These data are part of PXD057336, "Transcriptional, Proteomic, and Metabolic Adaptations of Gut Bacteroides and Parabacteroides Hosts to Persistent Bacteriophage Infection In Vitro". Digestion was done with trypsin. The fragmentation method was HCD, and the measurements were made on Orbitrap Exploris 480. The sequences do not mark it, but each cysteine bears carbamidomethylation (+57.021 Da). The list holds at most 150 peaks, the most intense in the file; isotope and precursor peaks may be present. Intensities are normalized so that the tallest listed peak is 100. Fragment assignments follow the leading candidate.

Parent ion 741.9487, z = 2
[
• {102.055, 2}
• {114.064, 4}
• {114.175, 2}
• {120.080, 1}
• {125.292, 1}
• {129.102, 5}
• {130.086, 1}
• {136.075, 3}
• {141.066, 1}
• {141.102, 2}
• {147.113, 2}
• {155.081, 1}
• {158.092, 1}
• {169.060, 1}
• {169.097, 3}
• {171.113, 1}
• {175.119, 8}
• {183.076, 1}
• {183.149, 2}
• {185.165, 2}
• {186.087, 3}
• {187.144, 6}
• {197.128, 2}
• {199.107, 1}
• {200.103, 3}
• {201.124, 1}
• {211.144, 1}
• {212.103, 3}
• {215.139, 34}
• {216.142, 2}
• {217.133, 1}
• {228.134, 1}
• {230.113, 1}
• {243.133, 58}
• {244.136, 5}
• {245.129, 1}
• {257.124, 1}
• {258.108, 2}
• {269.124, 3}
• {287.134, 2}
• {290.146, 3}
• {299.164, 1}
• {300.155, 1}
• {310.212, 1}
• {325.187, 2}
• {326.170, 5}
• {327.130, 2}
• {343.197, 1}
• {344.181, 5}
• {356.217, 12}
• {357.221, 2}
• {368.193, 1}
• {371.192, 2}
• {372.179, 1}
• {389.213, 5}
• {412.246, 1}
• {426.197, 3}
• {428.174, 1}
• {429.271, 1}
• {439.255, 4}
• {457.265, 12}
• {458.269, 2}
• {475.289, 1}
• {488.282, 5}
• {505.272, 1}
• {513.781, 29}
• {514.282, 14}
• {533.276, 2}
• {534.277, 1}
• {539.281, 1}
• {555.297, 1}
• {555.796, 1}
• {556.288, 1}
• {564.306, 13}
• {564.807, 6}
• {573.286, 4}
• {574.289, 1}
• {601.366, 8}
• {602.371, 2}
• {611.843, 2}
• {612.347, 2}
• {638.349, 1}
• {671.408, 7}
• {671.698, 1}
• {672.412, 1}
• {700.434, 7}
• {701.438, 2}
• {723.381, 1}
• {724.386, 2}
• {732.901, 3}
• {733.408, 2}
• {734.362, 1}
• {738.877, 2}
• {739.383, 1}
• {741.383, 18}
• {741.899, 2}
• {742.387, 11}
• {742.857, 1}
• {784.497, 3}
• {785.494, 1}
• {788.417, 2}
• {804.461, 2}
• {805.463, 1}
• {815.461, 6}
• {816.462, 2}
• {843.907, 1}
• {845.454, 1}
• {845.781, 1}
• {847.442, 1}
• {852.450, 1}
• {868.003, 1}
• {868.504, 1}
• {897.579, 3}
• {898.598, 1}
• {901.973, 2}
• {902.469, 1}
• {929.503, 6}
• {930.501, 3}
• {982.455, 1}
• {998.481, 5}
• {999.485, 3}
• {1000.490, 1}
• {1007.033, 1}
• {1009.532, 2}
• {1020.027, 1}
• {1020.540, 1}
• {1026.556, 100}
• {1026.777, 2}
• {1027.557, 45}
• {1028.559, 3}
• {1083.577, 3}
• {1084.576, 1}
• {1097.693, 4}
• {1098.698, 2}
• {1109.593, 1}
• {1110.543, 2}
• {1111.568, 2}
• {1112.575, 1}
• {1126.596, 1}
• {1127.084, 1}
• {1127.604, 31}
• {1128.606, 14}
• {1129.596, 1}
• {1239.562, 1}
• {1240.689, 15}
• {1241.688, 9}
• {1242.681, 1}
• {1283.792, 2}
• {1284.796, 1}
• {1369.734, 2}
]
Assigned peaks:
147.113: y1 +K
475.289: y4 +TVQ
671.408: y6 +PV
784.497: y7 +L
897.579: y8 +L
1097.693: y10 +SL
1283.792: y12 +SV
200.103: b2 +AQ
287.134: b3 +S
129.102: y1-H2O
130.086: y1-NH3
183.076: b2-NH3
269.124: b3-H2O
368.193: b4-H2O
672.412: y6 iso1
785.494: y7 iso1
1098.698: y10 iso1
1284.796: y12 iso1
Proposed peptide: AQSVSLLLPVTVQK, 90%
Mods: none; Molecular formula: C67H119N17O20; Precursor mass error: +0.8 ppm; Matched intensity: 6%; Bond coverage: 8 of 13; Observed mass: 1481.883 Da; Residues whose order the peaks leave open: A1-Q2, S5-L6, P9-V10, T11-Q13
Likely interfering peptide: LEITPNDVLVVDR/2 at m/z 741.91, with y1 175.119, b2 243.133, y2 290.146, b3 356.217, y3 389.213, b4 457.265, y4 488.282, y5 601.366, y6 700.434, y7 815.461, y8 929.503, y9 1026.556, y10 1127.604, y11 1240.689, y12 1369.734